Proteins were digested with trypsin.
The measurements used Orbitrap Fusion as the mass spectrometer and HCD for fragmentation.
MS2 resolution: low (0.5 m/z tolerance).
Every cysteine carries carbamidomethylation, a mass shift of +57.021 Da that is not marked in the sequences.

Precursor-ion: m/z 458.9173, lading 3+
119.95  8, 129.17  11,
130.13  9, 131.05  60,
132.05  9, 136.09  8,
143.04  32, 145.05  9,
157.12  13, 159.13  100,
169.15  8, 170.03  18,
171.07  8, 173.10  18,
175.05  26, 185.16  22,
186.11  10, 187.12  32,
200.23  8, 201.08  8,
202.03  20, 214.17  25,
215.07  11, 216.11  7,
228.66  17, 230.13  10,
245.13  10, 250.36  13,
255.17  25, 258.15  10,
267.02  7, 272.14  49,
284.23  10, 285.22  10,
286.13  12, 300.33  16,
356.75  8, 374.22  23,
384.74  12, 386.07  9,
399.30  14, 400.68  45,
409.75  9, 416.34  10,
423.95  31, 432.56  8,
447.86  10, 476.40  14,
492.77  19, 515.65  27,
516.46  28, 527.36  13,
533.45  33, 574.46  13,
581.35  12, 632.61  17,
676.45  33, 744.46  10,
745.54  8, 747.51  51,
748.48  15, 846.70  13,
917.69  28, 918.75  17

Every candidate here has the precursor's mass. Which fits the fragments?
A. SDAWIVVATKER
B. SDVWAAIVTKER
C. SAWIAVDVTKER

Answer: C
Matching b and y ions: 4 for A, 6 for B and 12 for C.

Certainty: 99%
Matched peaks:
a2: 131.05
y1: 175.05
y4^2+: 267.02
y6^2+: 374.22
y7^2+: 423.95
y3: 432.56
y4: 533.45
y5: 632.61
y6: 747.51
y6 isotope: 748.48
y7: 846.70
y8: 917.69
y8 isotope: 918.75